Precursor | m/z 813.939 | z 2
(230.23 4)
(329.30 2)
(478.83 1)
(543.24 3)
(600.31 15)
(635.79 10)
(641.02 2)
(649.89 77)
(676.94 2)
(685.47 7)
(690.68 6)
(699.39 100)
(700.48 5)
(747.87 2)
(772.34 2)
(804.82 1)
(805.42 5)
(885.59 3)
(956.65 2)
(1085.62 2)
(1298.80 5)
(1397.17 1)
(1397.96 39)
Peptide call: (+229.16)-EYLHLAENVVPN
P(correct): 0.99
Modified residues: a TMT 6/10/11-plex tag on the N-terminus
Elemental formula: C71[13C]4H116N17[15N]O22
Monoisotopic mass: 1625.8616 Da
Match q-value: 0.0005
From protein: 40S ribosomal protein S10 (PAPYR_6032, A0ABQ8UG20)
Species: Paratrimastix pyriformis
Observed mass: 1625.863 Da
Matched peaks:
ion	m/z
y(2)	230.23
y(3)	329.30
b(4)	772.34
b(5)	885.59
b(6)	956.65
b(7)	1085.62
b(8)²⁺	600.31
b(9)	1298.80
b(9)²⁺	649.89
b(10)	1397.96
b(10)²⁺	699.39
b(11)²⁺	747.87
b(10)-H2O²⁺	690.68

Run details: The origin of the sample is Paratrimastix pyriformis. Sample details: material: cells; tmt channels: differential centrifugation subcellular fractions (LOPIT). enzyme=trypsin. Instrument and fragmentation method: Orbitrap Fusion, CID. Low-resolution MS/MS; allow 0.5 m/z on fragment masses.